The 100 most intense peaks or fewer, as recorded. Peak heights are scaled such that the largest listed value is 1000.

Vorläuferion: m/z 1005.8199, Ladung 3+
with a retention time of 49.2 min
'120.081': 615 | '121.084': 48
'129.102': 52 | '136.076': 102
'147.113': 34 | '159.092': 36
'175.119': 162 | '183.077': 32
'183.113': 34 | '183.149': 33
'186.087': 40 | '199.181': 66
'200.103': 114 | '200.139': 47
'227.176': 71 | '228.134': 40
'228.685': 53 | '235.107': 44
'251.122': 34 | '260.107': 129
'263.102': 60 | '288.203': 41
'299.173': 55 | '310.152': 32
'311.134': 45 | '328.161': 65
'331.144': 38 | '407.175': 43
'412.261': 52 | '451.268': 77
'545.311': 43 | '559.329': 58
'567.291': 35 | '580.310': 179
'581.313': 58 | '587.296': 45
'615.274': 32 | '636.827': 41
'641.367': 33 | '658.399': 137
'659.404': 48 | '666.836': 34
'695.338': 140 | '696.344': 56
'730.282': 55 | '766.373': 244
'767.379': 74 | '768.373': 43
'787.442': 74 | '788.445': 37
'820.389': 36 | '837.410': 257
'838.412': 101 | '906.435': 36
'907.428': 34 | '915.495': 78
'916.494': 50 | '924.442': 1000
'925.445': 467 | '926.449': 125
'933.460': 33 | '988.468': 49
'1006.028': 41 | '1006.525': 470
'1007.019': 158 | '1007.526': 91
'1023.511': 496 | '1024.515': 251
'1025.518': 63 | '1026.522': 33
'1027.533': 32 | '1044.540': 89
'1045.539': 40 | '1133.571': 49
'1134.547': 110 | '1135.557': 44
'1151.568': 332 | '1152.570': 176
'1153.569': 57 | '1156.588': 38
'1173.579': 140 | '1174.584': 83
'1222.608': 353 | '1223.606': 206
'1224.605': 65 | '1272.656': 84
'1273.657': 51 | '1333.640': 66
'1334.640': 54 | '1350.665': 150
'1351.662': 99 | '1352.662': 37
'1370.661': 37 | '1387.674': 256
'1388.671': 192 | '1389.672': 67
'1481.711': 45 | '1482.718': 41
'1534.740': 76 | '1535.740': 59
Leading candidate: LLGQFVEQEEVDFMQAQVSAADEYLR (0.99)
PTMs: none
Calculated monoisotopic mass: 3014.4332 Da
Assignments: 924.442: y8+ | 120.081: imm(F) | 1023.511: y9+ | 925.445: y8+ isotope | 1222.608: y11+ | 1151.568: y10+ | 837.410: y7+ | 1387.674: b12+ | 1024.515: y9+ isotope | 766.373: y6+ | 1223.606: y11+ isotope | 1388.671: b12+ isotope | 580.310: y4+ | 1152.570: y10+ isotope | 175.119: y1+ | 1350.665: y12+ | 1173.579: b10+ | 695.338: y5+ | 658.399: b6+ | 260.107: internal-MQ | 926.449: y8+ 2nd isotope | 200.103: internal-QA | 1134.547: y10-NH3+ | 136.076: imm(Y) | 838.412: y7+ isotope | 1351.662: y12+ isotope | 1044.540: b9+ | 1272.656: b11+ | 1174.584: b10+ isotope | 915.495: b8+ | 451.268: y3+ | 1534.740: b13+ | 767.379: y6+ isotope | 787.442: b7+ | 227.176: b2+ | 1389.672: b12+ 2nd isotope | 199.181: a2+ | 1333.640: y12-NH3+ | 1224.605: y11+ 2nd isotope | 328.161: internal-QAQ | 1025.518: y9+ 2nd isotope | 263.102: internal-DF | 1535.740: b13+ isotope | 559.329: b5+ | 581.313: y4+ isotope | 1153.569: y10+ 2nd isotope | 696.344: y5+ isotope | 299.173: internal-LGQ | 1334.640: y12-NH3+ isotope | 412.261: b4+ | 1273.657: b11+ isotope | 916.494: b8+ isotope | 1133.571: y10-H2O+ | 659.404: b6+ isotope | 121.084: imm(F) isotope | 200.139: internal-QV-CO | 1481.711: y13+ | 1135.557: y10-NH3+ isotope | 235.107: internal-DF-CO | 407.175: internal-FMQ | 1482.718: y13+ isotope | 288.203: y2+ | 186.087: internal-GQ | 1045.539: b9+ isotope | 228.134: internal-QV | 331.144: internal-MQA | 1370.661: b12-NH3+ | 1352.662: y12+ 2nd isotope | 788.445: b7+ isotope | 820.389: y7-NH3+ | 906.435: y8-H2O+ | 666.836: y12-H2O++ | 641.367: b6-NH3+ | 1026.522: y9+ 3rd isotope

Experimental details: The sample was digested using trypsin. Note that the data were acquired on Q Exactive HF with HCD fragmentation.